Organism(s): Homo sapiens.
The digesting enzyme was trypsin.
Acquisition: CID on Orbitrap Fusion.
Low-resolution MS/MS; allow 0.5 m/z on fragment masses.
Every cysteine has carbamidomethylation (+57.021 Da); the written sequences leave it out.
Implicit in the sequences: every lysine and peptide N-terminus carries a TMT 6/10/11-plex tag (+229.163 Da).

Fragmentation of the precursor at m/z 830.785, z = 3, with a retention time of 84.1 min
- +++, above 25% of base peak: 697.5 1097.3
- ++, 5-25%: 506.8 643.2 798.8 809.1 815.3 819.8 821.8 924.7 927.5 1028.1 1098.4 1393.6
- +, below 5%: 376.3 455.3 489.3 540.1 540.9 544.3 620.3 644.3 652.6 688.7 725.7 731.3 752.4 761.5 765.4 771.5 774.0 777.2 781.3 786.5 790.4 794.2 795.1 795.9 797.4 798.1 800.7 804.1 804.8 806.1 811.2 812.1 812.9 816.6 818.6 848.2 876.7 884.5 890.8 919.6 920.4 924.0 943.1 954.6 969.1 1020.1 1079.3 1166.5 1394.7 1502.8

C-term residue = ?
Lysine, written K.

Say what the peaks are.
  376.3 y1
  489.3 y2
  643.2 b5
  644.3 b5+i
  697.5 y9^2
  761.5 y10^2
  797.4 y4-18
  811.2 b7
  815.3 y4
  924.7 y14^2
  1097.3 b10
  1098.4 b10+i
  1393.6 y9
  1394.7 y9+i

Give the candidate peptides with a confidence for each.
AGGEVPAGTQPPQQQYYLK
Estimated confidence: very strong
Next best: n/a

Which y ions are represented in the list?
y1, y2, y4, y9, y10 and y14.

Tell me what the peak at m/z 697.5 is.
The peak at m/z 697.5 comes from y9^2, that is, the last 9 residues (PPQQQYYLK), charge 2+.

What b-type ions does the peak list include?
b5, b7 and b10.

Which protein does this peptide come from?
Protein LRATD1 (LRATD1, Q96KN4), residues 228 to 246.